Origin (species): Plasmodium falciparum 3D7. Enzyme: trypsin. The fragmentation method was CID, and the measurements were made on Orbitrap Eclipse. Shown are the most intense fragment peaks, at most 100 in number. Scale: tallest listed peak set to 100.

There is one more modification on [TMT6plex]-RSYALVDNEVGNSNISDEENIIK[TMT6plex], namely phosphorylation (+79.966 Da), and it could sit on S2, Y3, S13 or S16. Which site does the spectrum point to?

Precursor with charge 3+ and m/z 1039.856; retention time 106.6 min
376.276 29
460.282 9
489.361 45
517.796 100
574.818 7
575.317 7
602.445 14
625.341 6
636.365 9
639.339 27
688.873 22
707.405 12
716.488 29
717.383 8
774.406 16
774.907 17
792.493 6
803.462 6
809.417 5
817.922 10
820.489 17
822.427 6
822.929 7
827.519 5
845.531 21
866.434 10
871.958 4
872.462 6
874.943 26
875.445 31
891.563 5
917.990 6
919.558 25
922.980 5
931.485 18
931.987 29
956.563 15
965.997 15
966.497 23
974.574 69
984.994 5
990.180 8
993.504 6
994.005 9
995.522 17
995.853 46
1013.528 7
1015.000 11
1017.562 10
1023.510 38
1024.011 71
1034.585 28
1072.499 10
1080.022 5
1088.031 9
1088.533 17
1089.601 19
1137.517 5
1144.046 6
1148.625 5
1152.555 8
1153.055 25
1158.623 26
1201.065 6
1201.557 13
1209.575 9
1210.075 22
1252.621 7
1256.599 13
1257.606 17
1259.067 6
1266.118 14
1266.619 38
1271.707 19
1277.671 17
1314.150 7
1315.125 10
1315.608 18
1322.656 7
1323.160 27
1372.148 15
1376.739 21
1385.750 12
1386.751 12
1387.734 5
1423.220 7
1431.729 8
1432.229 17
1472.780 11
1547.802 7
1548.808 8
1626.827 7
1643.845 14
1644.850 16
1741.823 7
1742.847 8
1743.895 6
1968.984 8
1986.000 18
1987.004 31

S16 bears the modification, and the peptide is [TMT6plex]-RSYALVDNEVGNSNIS[Phospho]DEENIIK[TMT6plex]. The fragment evidence, b14²⁺ at 874.943, b15²⁺ at 931.485 and y8 at 1256.599, agrees with S16 but not with S13. With the modification on S16 there is a fit to b7²⁺ at 517.796, b9²⁺ at 639.339 and b7 at 1034.585; with it on Y3 there is not. For b7²⁺ at 517.796, b9²⁺ at 639.339 and b7 at 1034.585, S16 gives a match and placement on S2 gives none.

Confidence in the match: 99%
Assignments: 376.28: y1, 460.28: b6²⁺, 489.36: y2, 517.80: b7²⁺, 574.82: b8²⁺, 575.32: b8²⁺ iso1, 602.45: y3, 636.37: b3, 639.34: b9²⁺, 688.87: b10²⁺, 707.41: b4, 716.49: y4, 717.38: b11²⁺, 774.41: b12²⁺, 774.91: b12²⁺ iso1, 792.49: a5, 803.46: b5-NH3, 817.92: b13²⁺, 820.49: b5, 822.43: y13-H3PO4²⁺, 822.93: y13-H3PO4²⁺ iso1, 827.52: y5-H2O, 845.53: y5, 866.43: b14-NH3²⁺, 871.96: y14-H3PO4²⁺, 872.46: y14-H3PO4²⁺ iso1, 874.94: b14²⁺, 875.45: b14²⁺ iso1, 891.56: a6, 919.56: b6, 922.98: b15-NH3²⁺, 931.49: b15²⁺, 931.99: b15²⁺ iso1, 956.56: y6-H2O, 966.00: b16-H3PO4²⁺, 966.50: b16-H3PO4²⁺ iso1, 974.57: y6, 993.50: y16-H3PO4²⁺, 994.01: y16-H3PO4²⁺ iso1, 1017.56: b7-NH3, 1023.51: b17-H3PO4²⁺, 1024.01: b17-H3PO4²⁺ iso1, 1034.59: b7, 1072.50: b17²⁺, 1088.03: b18-H3PO4²⁺, 1088.53: b18-H3PO4²⁺ iso1, 1089.60: y7, 1148.63: b8, 1152.56: b19-H3PO4²⁺, 1158.62: y8-H3PO4, 1209.58: b20-H3PO4²⁺, 1210.08: b20-H3PO4²⁺ iso1, 1256.60: y8, 1257.61: y8 iso1, 1266.12: b21-H3PO4²⁺, 1266.62: b21-H3PO4²⁺ iso1, 1271.71: y9-H3PO4, 1277.67: b9, 1322.66: b22-H3PO4²⁺, 1376.74: b10, 1385.75: y10-H3PO4, 1386.75: y10-H3PO4 iso1, 1472.78: y11-H3PO4, 1547.80: b12, 1548.81: b12 iso1, 1643.85: y13-H3PO4, 1644.85: y13-H3PO4 iso1, 1741.82: y13, 1986.00: y16-H3PO4, 1987.00: y16-H3PO4 iso1